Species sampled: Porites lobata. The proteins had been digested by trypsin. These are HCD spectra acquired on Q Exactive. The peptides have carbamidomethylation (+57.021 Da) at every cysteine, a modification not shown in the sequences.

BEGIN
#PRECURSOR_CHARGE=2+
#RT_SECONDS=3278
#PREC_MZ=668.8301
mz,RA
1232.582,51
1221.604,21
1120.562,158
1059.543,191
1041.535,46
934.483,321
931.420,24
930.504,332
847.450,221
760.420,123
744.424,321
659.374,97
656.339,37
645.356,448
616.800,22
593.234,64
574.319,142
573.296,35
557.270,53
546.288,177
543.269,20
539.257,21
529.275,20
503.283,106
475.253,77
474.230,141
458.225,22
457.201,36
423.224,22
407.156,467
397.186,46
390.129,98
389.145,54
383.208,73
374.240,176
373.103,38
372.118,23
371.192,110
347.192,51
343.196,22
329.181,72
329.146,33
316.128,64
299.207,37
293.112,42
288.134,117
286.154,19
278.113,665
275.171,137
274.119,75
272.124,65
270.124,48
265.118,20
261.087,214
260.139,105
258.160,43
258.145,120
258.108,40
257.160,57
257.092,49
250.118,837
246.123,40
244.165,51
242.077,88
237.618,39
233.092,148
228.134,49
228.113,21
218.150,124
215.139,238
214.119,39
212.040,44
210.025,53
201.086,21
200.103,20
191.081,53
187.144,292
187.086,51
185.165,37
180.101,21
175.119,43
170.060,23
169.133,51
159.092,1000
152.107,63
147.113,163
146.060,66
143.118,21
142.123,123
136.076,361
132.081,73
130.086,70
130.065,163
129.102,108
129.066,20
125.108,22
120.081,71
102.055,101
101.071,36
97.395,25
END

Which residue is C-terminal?
K, lysine.

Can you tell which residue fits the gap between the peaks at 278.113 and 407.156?
Difference 129.043, in line with glutamate (E) (residue mass 129.043).

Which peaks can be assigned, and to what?
147.11 is y1 +K | 275.17 is y2 +Q | 374.24 is y3 +V | 503.28 is y4 +E | 574.32 is y5 +A | 645.36 is y6 +A | 744.42 is y7 +V | 930.50 is y8 +W | 1059.54 is y9 +E | 278.11 is b2 +NY | 407.16 is b3 +E | 593.23 is b4 +W | 129.10 is y1-H2O | 130.09 is y1-NH3 | 257.16 is y2-H2O | 258.15 is y2-NH3 | 1041.54 is y9-H2O | 261.09 is b2-NH3 | 389.15 is b3-H2O | 390.13 is b3-NH3 | 250.12 is a2 | 201.09 is int(AE) | 228.13 is int(VQ) | 258.16 is int(WV-CO) | 265.12 is int(YE-CO) | 272.12 is int(AAE) | 286.15 is int(WV) | 288.13 is int(EW-CO) | 293.11 is int(YE) | 316.13 is int(EW) | 371.19 is int(VAAE) | 101.07 is immonium Q | 102.06 is immonium E | 136.08 is immonium Y | 159.09 is immonium W

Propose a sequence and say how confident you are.
NYEWVAAEVQK
Confidence: 99%
Not ruled out: none